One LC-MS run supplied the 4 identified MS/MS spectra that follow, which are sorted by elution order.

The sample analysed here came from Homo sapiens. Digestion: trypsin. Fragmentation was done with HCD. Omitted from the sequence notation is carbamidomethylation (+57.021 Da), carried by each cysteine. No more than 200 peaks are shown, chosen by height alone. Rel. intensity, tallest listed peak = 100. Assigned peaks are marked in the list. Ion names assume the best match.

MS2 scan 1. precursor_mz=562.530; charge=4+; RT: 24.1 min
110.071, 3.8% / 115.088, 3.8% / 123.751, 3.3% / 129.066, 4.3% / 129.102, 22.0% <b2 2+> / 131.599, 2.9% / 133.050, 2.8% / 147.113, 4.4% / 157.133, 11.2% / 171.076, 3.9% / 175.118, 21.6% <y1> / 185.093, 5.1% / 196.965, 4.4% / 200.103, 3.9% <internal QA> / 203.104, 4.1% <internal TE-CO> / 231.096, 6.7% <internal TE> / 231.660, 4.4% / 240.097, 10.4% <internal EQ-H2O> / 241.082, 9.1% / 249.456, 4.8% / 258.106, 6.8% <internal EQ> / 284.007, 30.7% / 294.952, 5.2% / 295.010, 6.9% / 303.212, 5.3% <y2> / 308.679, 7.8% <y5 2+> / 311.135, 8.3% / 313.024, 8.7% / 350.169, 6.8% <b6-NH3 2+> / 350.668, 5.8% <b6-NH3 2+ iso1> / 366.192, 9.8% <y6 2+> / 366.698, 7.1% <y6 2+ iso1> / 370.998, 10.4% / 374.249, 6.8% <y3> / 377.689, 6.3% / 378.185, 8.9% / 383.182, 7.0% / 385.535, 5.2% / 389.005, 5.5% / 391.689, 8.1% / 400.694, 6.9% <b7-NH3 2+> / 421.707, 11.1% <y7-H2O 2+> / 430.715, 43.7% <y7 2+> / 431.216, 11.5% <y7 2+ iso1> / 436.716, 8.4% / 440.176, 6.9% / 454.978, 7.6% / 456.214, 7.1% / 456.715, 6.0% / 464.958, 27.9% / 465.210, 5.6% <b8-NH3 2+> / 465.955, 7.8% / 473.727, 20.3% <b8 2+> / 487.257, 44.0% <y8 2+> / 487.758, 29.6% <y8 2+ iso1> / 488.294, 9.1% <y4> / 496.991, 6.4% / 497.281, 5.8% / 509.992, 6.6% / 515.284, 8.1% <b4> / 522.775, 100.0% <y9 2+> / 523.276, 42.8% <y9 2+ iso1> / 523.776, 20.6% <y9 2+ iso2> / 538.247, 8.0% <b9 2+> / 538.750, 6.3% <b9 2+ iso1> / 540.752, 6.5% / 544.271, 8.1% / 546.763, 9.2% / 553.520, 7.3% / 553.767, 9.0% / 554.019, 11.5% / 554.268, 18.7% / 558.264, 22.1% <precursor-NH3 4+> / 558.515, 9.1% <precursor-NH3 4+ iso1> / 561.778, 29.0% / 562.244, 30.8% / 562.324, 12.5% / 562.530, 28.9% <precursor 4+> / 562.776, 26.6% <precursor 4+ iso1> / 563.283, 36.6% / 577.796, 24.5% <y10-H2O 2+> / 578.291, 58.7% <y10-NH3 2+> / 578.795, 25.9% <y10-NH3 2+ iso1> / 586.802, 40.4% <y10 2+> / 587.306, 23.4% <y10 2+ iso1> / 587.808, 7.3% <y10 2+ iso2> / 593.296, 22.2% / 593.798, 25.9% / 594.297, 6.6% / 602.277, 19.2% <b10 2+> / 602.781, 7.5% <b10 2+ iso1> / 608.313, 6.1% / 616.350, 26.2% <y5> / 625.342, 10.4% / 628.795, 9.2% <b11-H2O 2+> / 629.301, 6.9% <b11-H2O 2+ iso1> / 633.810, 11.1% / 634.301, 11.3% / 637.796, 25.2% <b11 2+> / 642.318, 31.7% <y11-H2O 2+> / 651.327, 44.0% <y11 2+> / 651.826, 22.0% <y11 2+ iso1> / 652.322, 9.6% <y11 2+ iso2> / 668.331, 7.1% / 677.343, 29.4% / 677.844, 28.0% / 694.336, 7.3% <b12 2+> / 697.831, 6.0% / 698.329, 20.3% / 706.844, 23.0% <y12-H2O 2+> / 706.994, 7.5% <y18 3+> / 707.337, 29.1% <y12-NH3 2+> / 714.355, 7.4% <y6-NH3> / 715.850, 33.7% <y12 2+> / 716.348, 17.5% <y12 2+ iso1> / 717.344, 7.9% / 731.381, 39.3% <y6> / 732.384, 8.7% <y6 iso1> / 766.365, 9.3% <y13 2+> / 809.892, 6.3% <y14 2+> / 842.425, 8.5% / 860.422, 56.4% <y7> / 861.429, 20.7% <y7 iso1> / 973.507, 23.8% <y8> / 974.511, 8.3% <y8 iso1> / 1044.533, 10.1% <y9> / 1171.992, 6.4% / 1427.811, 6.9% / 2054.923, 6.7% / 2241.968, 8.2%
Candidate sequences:
#1 KKEENSTEEQALEDQNAKR | 90%

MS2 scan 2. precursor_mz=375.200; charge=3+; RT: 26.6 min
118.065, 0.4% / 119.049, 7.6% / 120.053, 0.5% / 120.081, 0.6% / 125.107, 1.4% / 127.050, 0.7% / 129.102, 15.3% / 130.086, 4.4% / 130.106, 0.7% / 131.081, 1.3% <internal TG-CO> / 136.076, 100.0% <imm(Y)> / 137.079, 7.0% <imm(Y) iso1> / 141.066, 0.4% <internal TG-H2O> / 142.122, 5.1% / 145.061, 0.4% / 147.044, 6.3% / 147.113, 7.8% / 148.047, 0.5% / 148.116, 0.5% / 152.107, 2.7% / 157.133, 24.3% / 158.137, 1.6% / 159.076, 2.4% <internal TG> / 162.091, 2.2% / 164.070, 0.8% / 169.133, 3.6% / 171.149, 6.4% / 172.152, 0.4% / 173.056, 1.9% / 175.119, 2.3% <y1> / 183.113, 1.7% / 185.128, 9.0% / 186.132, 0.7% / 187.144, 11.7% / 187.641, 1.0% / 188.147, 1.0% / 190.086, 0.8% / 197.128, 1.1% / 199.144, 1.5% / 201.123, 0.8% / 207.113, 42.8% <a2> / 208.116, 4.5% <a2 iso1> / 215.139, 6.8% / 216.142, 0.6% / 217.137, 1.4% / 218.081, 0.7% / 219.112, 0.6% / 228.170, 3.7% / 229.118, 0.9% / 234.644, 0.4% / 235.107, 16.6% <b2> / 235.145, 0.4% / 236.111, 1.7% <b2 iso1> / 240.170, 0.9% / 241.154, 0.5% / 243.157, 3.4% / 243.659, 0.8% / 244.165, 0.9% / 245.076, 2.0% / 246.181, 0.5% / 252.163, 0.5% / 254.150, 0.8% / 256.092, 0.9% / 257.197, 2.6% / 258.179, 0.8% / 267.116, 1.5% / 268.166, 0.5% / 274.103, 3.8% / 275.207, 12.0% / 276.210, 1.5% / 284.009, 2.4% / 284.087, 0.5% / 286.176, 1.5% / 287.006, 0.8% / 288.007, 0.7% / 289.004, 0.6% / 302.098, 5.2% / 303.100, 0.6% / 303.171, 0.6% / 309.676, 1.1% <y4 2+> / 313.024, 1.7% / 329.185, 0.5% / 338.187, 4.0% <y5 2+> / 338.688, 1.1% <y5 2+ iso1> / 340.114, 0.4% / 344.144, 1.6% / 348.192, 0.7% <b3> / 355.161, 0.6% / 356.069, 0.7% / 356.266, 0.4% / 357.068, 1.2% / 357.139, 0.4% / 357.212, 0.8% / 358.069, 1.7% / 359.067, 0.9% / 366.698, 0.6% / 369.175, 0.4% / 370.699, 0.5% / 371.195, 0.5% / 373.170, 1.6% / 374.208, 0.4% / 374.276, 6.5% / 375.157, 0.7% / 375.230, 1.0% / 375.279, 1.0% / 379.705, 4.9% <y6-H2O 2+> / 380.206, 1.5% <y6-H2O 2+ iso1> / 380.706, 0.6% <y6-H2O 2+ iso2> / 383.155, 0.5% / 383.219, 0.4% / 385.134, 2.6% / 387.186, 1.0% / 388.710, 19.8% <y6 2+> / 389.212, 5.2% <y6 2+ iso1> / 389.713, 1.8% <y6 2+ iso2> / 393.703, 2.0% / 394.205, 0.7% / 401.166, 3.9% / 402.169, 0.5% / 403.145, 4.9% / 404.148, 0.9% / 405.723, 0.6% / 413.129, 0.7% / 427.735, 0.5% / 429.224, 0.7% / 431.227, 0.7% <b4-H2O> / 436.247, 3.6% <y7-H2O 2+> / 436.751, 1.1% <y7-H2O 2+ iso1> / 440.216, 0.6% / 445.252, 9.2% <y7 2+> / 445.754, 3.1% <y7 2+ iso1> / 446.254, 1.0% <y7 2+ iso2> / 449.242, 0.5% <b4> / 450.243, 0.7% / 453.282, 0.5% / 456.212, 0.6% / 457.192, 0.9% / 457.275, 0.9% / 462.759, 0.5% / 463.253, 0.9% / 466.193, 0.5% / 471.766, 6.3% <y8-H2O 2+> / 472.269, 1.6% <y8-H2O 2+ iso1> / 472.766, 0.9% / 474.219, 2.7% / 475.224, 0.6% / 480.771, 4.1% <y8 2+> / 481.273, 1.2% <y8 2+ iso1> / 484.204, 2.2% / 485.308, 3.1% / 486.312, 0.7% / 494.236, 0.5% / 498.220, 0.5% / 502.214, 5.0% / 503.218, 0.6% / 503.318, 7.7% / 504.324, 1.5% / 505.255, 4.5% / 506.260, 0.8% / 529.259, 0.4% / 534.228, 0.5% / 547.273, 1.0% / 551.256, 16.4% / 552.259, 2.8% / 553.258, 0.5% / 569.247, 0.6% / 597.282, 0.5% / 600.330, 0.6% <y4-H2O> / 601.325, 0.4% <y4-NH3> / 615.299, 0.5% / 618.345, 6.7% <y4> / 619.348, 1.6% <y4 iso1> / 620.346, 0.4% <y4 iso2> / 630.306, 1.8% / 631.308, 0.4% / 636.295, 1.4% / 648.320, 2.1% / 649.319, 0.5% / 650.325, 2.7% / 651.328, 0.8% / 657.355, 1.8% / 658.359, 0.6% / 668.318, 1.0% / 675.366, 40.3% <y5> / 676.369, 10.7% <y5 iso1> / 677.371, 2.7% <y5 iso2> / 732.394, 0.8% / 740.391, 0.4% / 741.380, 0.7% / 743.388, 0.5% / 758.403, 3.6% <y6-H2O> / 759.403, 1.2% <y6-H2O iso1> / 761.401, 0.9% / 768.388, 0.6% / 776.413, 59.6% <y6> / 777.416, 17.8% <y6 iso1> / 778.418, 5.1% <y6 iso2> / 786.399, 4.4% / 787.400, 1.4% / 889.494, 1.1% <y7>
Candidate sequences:
#1 YALTGQ[+0.9840]KWR | 99%

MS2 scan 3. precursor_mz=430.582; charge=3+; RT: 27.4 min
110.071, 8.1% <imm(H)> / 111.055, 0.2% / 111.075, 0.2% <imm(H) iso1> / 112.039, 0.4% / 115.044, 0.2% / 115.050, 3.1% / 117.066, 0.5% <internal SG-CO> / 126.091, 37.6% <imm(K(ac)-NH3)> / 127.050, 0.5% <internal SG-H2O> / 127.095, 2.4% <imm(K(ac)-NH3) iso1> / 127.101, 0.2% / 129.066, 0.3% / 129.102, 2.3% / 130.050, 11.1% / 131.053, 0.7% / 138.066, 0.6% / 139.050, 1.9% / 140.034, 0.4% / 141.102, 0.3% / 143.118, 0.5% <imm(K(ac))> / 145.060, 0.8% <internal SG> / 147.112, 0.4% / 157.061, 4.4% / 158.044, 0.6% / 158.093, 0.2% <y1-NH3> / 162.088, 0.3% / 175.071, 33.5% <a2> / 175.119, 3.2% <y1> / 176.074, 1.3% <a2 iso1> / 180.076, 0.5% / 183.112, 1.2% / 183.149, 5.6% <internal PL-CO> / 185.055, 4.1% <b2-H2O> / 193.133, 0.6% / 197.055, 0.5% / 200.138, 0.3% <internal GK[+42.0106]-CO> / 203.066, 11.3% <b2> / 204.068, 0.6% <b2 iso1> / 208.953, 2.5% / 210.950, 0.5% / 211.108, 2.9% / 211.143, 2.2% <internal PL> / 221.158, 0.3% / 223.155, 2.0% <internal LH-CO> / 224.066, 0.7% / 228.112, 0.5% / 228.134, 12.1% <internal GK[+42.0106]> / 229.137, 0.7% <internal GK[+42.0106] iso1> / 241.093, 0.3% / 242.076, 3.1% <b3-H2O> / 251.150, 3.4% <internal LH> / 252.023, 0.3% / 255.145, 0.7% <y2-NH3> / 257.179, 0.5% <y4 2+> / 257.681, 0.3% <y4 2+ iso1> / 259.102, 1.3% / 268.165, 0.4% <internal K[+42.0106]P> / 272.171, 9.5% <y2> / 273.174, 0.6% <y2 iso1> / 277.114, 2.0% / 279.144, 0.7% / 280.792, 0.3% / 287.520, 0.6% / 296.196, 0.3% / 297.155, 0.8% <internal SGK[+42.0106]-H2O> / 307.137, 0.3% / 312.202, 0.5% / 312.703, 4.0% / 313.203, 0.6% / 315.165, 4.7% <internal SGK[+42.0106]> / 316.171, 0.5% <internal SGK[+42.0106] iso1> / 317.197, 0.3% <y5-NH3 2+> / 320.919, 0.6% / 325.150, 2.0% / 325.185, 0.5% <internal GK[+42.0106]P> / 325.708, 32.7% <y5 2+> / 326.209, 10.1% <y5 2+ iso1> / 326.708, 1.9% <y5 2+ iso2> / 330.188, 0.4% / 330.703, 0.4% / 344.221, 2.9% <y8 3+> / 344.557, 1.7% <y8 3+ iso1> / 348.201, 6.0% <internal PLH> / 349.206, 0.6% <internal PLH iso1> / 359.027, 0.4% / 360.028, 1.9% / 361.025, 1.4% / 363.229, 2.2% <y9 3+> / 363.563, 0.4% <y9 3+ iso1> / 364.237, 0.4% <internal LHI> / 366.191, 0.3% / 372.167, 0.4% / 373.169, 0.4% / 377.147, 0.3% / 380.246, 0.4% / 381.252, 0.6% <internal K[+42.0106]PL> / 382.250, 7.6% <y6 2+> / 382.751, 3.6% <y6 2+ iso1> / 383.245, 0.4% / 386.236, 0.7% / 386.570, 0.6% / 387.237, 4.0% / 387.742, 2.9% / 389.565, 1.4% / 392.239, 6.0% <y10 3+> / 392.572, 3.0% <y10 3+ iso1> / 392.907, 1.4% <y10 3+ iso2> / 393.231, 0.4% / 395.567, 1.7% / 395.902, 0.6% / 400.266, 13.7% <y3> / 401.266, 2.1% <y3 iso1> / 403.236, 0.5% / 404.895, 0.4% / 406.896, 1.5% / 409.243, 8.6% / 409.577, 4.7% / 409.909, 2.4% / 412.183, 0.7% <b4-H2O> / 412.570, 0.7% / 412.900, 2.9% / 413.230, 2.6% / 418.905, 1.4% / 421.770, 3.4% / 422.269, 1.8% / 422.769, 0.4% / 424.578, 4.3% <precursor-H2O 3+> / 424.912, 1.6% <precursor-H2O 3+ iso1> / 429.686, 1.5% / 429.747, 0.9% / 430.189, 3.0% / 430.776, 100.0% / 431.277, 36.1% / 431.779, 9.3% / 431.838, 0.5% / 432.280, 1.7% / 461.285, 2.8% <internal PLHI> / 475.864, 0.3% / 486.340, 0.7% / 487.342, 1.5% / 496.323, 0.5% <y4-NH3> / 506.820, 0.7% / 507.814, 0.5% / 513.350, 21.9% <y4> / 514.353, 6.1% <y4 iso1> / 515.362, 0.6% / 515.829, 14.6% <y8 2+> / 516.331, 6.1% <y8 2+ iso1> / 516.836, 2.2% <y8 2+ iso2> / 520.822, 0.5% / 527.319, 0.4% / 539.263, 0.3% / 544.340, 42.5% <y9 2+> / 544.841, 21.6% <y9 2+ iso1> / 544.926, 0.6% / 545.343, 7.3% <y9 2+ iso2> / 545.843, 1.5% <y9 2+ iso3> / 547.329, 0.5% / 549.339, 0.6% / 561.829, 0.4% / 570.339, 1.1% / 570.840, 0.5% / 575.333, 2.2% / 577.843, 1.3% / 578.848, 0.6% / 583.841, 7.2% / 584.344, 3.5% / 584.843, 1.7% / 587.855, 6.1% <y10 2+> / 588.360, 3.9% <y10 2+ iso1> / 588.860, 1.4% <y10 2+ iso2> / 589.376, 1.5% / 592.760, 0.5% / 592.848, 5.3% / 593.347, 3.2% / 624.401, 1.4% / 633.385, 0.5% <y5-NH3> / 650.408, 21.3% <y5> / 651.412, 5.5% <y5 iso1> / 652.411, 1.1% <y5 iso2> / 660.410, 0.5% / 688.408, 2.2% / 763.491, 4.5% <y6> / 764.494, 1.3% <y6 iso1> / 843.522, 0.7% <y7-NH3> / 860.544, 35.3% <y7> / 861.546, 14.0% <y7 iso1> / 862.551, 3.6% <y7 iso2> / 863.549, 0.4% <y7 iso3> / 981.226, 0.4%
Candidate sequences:
#1 DSGK[+42.0106]PLHIKPR | 99%

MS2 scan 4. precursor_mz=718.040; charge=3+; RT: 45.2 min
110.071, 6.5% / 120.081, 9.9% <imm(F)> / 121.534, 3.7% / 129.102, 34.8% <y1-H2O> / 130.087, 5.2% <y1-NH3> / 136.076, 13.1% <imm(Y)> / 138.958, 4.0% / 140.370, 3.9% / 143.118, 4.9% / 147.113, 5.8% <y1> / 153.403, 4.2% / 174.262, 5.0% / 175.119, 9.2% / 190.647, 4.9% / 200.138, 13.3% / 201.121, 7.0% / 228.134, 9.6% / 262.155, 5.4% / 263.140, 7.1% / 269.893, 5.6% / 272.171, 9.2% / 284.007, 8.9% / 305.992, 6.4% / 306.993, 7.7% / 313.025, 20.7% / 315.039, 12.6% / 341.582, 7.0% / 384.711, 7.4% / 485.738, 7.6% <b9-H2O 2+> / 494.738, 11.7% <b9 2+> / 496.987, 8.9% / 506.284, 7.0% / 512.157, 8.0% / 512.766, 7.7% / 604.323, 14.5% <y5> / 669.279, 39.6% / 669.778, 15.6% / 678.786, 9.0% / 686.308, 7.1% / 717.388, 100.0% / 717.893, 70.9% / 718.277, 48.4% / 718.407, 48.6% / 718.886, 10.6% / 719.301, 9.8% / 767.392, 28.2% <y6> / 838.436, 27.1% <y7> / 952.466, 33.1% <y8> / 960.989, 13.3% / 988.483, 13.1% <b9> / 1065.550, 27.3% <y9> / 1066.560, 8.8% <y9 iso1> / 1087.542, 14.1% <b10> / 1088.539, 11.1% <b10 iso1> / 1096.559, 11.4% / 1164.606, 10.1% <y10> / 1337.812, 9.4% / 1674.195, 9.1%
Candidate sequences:
#1 FKTPEDAQAVINAYTEINK | 90%